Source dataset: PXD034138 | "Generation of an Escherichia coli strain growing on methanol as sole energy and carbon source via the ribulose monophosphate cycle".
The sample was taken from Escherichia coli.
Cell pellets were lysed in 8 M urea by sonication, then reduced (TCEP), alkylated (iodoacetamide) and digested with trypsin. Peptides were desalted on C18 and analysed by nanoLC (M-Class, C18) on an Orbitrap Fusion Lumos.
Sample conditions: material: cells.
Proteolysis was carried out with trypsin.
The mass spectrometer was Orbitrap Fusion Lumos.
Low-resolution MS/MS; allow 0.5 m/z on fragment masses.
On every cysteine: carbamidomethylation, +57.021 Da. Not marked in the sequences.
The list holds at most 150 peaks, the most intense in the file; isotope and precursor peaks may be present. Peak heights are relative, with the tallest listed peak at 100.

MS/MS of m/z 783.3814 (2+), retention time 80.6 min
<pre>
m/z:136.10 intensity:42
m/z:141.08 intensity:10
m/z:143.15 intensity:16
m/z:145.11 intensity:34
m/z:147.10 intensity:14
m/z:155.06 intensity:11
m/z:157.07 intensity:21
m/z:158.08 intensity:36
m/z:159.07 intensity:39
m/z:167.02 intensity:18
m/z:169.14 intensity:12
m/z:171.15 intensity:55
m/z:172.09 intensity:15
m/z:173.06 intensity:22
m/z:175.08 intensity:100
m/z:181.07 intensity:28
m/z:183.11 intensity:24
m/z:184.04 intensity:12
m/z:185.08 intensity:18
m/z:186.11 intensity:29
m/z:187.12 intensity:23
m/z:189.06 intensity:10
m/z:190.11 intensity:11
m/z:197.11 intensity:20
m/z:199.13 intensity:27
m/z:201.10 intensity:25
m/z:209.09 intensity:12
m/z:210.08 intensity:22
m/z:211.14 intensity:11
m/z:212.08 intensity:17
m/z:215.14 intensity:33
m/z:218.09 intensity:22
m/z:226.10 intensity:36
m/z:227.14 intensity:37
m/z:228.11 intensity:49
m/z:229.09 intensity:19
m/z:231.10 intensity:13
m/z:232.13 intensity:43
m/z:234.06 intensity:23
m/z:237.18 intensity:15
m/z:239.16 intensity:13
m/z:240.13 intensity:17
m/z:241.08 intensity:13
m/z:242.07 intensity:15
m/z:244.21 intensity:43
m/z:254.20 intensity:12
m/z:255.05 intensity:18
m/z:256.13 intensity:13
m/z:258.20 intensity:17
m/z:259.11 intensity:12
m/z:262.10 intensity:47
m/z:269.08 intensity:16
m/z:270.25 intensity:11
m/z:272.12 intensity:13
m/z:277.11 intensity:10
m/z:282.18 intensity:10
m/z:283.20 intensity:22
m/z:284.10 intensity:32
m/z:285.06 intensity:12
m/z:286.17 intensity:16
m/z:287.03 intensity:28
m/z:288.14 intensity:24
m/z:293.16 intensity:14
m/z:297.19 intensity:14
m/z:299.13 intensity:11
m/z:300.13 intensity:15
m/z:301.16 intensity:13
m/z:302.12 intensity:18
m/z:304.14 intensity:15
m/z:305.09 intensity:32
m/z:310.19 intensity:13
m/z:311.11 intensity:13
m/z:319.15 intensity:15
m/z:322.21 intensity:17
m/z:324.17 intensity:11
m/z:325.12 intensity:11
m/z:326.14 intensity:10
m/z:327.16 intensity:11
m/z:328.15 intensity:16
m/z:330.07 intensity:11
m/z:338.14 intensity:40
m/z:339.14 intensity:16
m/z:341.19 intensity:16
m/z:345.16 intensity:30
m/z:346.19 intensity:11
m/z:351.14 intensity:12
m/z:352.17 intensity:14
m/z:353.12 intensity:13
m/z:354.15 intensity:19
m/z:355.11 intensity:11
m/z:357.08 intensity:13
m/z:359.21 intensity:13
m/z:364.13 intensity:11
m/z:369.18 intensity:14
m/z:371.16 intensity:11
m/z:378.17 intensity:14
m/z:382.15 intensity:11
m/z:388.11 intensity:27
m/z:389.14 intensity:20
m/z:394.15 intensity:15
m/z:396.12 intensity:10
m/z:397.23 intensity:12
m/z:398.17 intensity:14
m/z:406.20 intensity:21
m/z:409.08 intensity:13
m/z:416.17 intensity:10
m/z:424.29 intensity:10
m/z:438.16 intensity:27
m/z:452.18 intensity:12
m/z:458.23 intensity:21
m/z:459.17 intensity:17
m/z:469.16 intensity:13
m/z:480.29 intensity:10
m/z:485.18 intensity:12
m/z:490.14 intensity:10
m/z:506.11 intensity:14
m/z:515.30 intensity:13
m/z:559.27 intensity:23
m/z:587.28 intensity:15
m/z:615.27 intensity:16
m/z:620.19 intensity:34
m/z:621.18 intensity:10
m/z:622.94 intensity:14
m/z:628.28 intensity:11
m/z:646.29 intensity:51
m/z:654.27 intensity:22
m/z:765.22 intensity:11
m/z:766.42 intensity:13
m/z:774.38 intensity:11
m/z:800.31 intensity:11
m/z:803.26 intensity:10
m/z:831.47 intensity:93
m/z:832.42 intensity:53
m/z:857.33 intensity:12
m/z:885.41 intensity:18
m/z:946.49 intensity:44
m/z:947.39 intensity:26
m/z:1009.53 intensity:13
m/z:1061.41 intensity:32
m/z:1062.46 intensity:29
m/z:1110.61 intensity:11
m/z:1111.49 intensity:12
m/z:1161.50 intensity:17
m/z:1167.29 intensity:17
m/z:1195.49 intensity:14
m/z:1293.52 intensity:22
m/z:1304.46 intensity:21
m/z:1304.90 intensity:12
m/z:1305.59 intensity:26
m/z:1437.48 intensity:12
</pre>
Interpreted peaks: 175.08 y1 +R | 232.13 y2 +G | 345.16 y3 +I | 458.23 y4 +L | 559.27 y5 +T | 646.29 y6 +S | 831.47 y8 +GK | 946.49 y9 +D | 1061.41 y10 +D | 262.10 b2 +TC | 319.15 b3 +G | 406.20 b4 +S | 620.19 b6 +VD | 157.07 y1-H2O | 158.08 y1-NH3 | 327.16 y3-H2O | 328.15 y3-NH3 | 388.11 b4-H2O | 234.06 a2 | 621.18 b6 iso1 | 832.42 y8 iso1 | 947.39 y9 iso1
Assignment: TCGSVDDGKSTLIGR
Match probability: 0.99
Other possibilities: n/a
PTMs: only the fixed ones | Calculated monoisotopic mass: 1564.7515 Da | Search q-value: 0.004 | Source protein: Sulfate adenylyltransferase subunit 1 (cysN, Q8X7X7) | Residues: 32-46 | Organism: Escherichia coli | Residues the ladder does not order: T1-C2, G8-K9